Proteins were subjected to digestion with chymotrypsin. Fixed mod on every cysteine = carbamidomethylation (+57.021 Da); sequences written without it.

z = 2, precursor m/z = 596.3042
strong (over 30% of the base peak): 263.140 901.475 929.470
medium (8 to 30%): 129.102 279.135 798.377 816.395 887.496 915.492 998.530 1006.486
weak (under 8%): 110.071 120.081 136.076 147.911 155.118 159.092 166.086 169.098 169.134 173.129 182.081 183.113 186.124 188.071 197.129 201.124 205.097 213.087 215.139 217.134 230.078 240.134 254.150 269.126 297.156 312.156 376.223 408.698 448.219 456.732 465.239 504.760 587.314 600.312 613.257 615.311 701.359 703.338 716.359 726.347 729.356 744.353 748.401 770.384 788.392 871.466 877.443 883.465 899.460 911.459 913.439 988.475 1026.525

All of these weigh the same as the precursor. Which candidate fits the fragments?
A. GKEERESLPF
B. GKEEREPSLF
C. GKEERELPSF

A
b and y ion matches: 13 for A, 9 for B and 8 for C.

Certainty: confident
Fragment assignments: Imm-F 120.081, y1 166.086, b2-NH3 169.098, int SL-CO 173.129, int SL-H2O 183.113, b2 186.124, int SL 201.124, y2 263.140, b3-H2O 297.156, y3 376.223, b7^2 408.698, b8^2 465.239, b9-H2O^2 504.760, b5 600.312, a6 701.359, b6 729.356, y6 748.401, b7-H2O 798.377, y7 877.443, a8 901.475, b8-H2O 911.459, b8 929.470, y8-H2O 988.475, a9 998.530, y8 1006.486, b9 1026.525